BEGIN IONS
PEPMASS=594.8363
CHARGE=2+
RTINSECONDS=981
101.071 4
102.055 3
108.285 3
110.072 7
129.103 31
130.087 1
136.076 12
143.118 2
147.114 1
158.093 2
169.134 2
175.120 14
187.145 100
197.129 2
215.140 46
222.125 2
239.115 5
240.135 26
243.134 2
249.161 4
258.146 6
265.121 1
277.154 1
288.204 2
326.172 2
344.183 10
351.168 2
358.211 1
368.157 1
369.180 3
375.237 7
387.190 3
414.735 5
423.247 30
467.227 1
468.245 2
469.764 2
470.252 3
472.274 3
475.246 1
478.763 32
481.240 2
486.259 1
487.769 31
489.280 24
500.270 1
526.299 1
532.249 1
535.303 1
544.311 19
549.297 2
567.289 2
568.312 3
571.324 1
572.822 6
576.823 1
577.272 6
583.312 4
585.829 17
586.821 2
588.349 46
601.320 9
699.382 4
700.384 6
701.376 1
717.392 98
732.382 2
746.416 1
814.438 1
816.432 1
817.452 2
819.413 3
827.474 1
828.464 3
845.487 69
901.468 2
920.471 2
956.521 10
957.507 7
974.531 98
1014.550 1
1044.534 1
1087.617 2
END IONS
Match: TLEKEVNSLR
Posterior probability: 0.99
Other contenders: none close
Mods: none
Calculated monoisotopic mass: 1187.6510 Da
Matched intensity: 86%
Bonds covered: 9 of 9
From protein: Lipopolysaccharide assembly protein A domain-containing protein (DVU_1651, Q72BI5)
Protein positions: 89-98
Assigned peaks: 102.055 is immonium E, 158.093 is y_1-17, 175.120 is y_1, 187.145 is a_2, 197.129 is b_2-18, 215.140 is b_2, 240.135 is int EK-18, 243.134 is int LE, 258.146 is int EK, 288.204 is y_2, 326.172 is b_3-18, 344.183 is b_3, 358.211 is y_3-17, 369.180 is int EKE-18, 375.237 is y_3, 387.190 is int EKE, 414.735 is y_7-17^2, 423.247 is y_7^2, 472.274 is b_4, 478.763 is y_8-18^2, 486.259 is int EKEV, 487.769 is y_8^2, 489.280 is y_4, 500.270 is int LEKE, 535.303 is y_9-18^2, 544.311 is y_9^2, 571.324 is y_5-17, 583.312 is b_5-18, 585.829 is precursor-18^2, 588.349 is y_5, 601.320 is b_5, 699.382 is y_6-18, 700.384 is b_6, 717.392 is y_6, 814.438 is b_7, 827.474 is y_7-18, 828.464 is y_7-17, 845.487 is y_7, 901.468 is b_8, 956.521 is y_8-18, 957.507 is y_8-17, 974.531 is y_8, 1014.550 is b_9, 1087.617 is y_9

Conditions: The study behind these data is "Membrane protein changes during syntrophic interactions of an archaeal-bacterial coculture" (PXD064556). Organisms in this study: Nitratidesulfovibrio vulgaris str. Hildenborough and Methanococcus maripaludis S2. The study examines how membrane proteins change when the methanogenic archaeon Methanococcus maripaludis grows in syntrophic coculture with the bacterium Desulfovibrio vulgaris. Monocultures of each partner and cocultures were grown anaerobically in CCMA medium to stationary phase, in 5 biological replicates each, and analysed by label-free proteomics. Conditions of this sample: material: whole cells; medium: CCMA medium, anaerobic, 37 °C; time: stationary phase. Digestion was done with trypsin. Instrument: Orbitrap Exploris 480 (fragmentation by HCD).